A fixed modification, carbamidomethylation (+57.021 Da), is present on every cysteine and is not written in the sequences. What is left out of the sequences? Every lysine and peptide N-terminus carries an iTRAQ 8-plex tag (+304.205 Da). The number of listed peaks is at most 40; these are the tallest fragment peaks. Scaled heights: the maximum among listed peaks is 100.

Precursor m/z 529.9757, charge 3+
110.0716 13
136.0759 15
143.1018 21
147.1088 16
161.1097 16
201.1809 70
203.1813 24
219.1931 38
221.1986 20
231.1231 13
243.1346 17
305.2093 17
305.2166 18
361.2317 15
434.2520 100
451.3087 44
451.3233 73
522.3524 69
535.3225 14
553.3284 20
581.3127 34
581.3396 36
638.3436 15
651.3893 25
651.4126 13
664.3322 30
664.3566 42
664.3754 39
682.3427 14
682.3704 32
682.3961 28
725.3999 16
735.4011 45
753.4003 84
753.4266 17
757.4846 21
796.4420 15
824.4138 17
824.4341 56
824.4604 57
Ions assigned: 305.2093 whole tag | 434.2520 b1 | 451.3233 y1 | 522.3524 y2 | 553.3284 a2 | 581.3127 b2 | 651.3893 y3 | 664.3566 b3-18 | 682.3704 b3 | 735.4011 b4-18 | 753.4003 b4 | 796.4420 a5 | 824.4341 b5
Ranking:
1. EFTAAIEAK	very high, 99%
Mods: only the fixed ones
Elemental formula: C58[13C]14H118N16[15N]2O21
Intensity explained: 48%
Bond coverage: 8 of 8
Measured neutral mass: 1586.905 Da

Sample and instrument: The sample was sourced from Arachis hypogaea. Experimental condition: run type: fraction series; material: shell; extract: high-pH reversed-phase peptide fraction; itraq channels: mixed treatment conditions. Digest: trypsin. The experiment used TripleTOF 5600 as its mass spectrometer.